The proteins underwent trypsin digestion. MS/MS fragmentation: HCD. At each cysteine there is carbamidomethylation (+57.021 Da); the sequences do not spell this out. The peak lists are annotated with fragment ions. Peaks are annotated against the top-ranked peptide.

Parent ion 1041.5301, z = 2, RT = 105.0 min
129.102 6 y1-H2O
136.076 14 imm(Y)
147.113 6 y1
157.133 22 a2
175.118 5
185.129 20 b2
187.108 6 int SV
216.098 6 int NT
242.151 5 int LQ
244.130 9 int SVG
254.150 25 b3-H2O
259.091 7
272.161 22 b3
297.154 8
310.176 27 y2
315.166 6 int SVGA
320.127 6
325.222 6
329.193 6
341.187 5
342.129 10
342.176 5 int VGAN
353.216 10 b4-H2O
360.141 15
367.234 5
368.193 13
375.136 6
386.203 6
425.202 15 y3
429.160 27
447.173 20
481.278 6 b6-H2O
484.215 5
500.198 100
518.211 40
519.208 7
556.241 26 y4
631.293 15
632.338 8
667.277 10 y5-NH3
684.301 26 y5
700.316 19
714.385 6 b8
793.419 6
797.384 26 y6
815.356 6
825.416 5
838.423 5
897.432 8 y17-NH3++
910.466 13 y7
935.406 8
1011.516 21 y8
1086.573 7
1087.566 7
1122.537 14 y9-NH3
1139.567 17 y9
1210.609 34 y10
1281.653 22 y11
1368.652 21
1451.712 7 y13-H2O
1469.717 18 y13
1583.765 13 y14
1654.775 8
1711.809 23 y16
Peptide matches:
1) AISVGANTSAAQTLLQMDYK (confidence 99%)
Modifications: none | Chemical formula: C89H148N24O31S | Monoisotopic mass: 2081.0463 Da | Precursor mass error: -0.3 ppm | Matched intensity: 54% | Cleavages seen: 17 of 19